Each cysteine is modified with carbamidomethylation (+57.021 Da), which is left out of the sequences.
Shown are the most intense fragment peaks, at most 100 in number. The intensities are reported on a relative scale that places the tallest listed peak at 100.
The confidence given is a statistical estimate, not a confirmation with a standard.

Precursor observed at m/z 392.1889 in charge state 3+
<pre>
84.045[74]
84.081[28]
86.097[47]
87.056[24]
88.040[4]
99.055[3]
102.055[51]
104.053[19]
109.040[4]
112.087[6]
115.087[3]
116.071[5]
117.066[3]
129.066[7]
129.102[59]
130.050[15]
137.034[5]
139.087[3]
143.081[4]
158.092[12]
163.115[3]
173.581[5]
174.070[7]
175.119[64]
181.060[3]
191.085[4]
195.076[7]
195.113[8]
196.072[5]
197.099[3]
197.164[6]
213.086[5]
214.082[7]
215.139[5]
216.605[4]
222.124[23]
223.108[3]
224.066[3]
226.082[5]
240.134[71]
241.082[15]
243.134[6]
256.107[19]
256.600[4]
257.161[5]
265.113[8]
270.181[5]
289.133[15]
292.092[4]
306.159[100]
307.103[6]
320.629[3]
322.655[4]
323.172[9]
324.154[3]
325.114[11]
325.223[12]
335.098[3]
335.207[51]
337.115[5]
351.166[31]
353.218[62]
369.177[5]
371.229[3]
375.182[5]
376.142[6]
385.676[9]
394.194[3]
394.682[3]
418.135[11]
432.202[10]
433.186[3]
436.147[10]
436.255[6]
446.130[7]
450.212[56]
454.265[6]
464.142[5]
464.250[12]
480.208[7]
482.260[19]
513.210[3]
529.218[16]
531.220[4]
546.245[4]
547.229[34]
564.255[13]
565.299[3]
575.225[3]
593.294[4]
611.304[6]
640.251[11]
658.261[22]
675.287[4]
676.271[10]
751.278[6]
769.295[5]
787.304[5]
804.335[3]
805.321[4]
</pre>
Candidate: EKIEQ[Ammonia-loss]NGSMR, 0.75
What each peak is:
175.119,y1
306.159,y2
197.099,y3^2+
450.212,y4
564.255,y5
675.287,y6
804.335,y7
371.229,b3
611.304,b5
158.092,y1-NH3
289.133,y2-NH3
375.182,y3-H2O
432.202,y4-H2O
433.186,y4-NH3
216.605,y4-H2O^2+
546.245,y5-H2O
547.229,y5-NH3
658.261,y6-NH3
787.304,y7-NH3
240.134,b2-H2O
353.218,b3-H2O
482.260,b4-H2O
593.294,b5-H2O
102.055,a1
213.086,EQ[Ammonia-loss]-CO internal
215.139,IE-CO internal
226.082,Q[Ammonia-loss]N internal
241.082,EQ[Ammonia-loss] internal
243.134,IE internal
84.045,imm. E-H2O
84.081,imm. K-NH3
86.097,imm. L/I
87.056,imm. N
104.053,imm. M
112.087,imm. R-NH3

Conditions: Sample source (organism): Rattus norvegicus. Proteins were digested with trypsin.